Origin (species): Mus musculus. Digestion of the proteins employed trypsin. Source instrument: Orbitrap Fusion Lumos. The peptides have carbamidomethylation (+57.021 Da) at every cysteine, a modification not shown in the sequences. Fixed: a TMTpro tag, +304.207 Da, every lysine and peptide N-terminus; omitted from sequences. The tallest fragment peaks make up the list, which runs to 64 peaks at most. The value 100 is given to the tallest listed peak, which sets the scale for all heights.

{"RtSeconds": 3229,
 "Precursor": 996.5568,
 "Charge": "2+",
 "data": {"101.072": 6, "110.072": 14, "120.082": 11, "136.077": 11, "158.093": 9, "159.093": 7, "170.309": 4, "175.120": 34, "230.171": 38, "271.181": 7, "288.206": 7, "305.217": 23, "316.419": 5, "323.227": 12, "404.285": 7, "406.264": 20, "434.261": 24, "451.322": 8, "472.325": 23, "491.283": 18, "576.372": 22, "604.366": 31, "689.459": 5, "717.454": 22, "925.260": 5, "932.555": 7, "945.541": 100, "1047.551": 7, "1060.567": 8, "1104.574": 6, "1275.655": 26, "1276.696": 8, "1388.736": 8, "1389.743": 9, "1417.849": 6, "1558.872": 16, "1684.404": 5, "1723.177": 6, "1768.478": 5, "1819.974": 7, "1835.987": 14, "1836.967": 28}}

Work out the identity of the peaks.
y1 +R 175.120; y2 +L 288.206; y4 +AL 472.325; y9 945.541; y10 +D 1060.567; y12 +SQ 1275.655; y13 +I 1388.736; y15 +GL 1558.872; b1 +E 434.261; b2 +G 491.283; b3 +L 604.366; b4 +I 717.454; b6 +SQ 932.555; b7 +D 1047.551; b8 +G 1104.574; y1-NH3 158.093; y2-NH3 271.181; a1 406.264; a3 576.372; a4 689.459; immonium Q 101.072; tag ion 305.217; y13+i 1389.743

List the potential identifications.
EGLISQDGSSLEALLR
Conf.: 0.99
Lower-ranked matches: n/a

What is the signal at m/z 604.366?
m/z 604.366: b3, the first 3 residues (EGL), charge 1+.

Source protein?
Zinc finger protein ubi-d4 (Dpf2, Q61103), residues 109 to 124.

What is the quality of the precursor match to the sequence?
m/z (calc) = 996.5503; error = +6.6 ppm.